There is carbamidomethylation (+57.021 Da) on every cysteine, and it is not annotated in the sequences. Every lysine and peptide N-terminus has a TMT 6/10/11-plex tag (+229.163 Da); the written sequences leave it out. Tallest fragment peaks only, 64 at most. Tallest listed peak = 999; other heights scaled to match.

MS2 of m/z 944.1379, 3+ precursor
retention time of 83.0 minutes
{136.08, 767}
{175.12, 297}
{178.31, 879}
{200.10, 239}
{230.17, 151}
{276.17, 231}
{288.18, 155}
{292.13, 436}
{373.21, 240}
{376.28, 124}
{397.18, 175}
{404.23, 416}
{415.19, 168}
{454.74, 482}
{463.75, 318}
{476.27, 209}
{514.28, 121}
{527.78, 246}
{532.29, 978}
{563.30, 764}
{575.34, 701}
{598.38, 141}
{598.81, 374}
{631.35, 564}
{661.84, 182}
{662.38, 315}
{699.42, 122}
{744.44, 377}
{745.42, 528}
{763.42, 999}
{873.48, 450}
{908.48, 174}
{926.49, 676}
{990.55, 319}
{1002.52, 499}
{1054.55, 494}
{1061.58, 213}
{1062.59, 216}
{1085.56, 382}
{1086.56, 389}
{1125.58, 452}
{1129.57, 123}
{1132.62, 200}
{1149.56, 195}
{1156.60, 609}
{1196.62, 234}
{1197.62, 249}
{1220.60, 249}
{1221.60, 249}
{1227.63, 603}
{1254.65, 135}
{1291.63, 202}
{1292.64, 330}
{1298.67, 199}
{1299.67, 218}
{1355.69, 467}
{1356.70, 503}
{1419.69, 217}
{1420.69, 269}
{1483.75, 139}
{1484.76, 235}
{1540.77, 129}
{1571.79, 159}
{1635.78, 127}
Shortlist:
1) M(ox)VVSTYQAASGAGAAAM(ox)EELVQQTR | almost certain, 99%
Monoisotopic mass: 2829.3840 Da; Error: +2.8 ppm; Bonds covered: 20 of 24; Precursor neutral mass: 2829.392 Da; Order not fixed by the main ion series: M1-V2, S10-A12, G13-A14
Assignments: Imm-Y = 136.08, y1 = 175.12, internal-QA = 200.10, whole tag = 230.17, y2 = 276.17, internal-YQ = 292.13, y3 = 404.23, b2 = 476.27, y4-H2O = 514.28, y4 = 532.29, b3 = 575.34, b4-CH4SO = 598.38, y5 = 631.35, b4 = 662.38, b5-CH4SO = 699.42, y6 = 744.44, b5-H2O = 745.42, b5 = 763.42, y7 = 873.48, b6-H2O = 908.48, b6 = 926.49, b7-CH4SO = 990.55, y8 = 1002.52, b7 = 1054.55, b8-CH4SO = 1061.58, b8-CH4SO 13C = 1062.59, y9-CH4SO = 1085.56, y9-CH4SO 13C = 1086.56, b8 = 1125.58, b9-CH4SO = 1132.62, y9 = 1149.56, y10-CH4SO = 1156.60, b9 = 1196.62, b9 13C = 1197.62, y10 = 1220.60, y10 13C = 1221.60, y11-CH4SO = 1227.63, y11 = 1291.63, y12-CH4SO = 1298.67, y12-CH4SO 13C = 1299.67, y13-CH4SO = 1355.69, y13-CH4SO 13C = 1356.70, y13 = 1419.69, y13 13C = 1420.69, y15-CH4SO = 1483.75, y15-CH4SO 13C = 1484.76

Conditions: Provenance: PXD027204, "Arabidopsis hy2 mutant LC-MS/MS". The sample originates from Arabidopsis thaliana. The sample: strain: Col-4; material: seedlings; genotype: wild type; medium: half-strength Murashige and Skoog, 1% sucrose, agar; fraction: 5. The protease here was trypsin. The measurements used Orbitrap Fusion Lumos as the mass spectrometer and HCD for fragmentation.